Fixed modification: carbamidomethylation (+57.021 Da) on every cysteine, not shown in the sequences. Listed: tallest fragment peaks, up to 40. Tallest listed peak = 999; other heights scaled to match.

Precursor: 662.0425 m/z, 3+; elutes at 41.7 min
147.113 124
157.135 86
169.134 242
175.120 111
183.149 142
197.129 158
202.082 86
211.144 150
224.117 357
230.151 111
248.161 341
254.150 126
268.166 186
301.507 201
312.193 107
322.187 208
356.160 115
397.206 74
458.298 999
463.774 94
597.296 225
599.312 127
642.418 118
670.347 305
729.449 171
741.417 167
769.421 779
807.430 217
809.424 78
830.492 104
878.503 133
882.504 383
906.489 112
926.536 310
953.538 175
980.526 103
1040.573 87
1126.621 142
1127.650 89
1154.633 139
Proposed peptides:
1. LVRDDAVLASNTSAIPITK (very strong)
Elemental formula: C86H150N24O29
Share of listed intensity explained: 59%
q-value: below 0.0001
Source protein: 3-hydroxyacyl-CoA dehydrogenase family protein (OGH68_25120, A0ABY6IE16)
Protein's organism: Streptomyces peucetius
Fragment matches: 147.11 -> y1, 183.15 -> internal IP-CO, 202.08 -> internal SN, 211.14 -> internal IP, 230.15 -> y2-H2O, 248.16 -> y2, 312.19 -> internal PIT, 458.30 -> y4, 463.77 -> y9-H2O(2+), 599.31 -> b5, 642.42 -> y6, 670.35 -> b6, 729.45 -> y7, 769.42 -> b7, 830.49 -> y8, 882.50 -> b8, 926.54 -> y9-H2O, 953.54 -> b9, 1040.57 -> b10

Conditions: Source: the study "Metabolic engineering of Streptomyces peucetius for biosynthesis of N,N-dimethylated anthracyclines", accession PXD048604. Organism: Streptomyces peucetius subsp. caesius. Peptides were generated by digestion with trypsin. Run on Q Exactive HF, fragmented with HCD.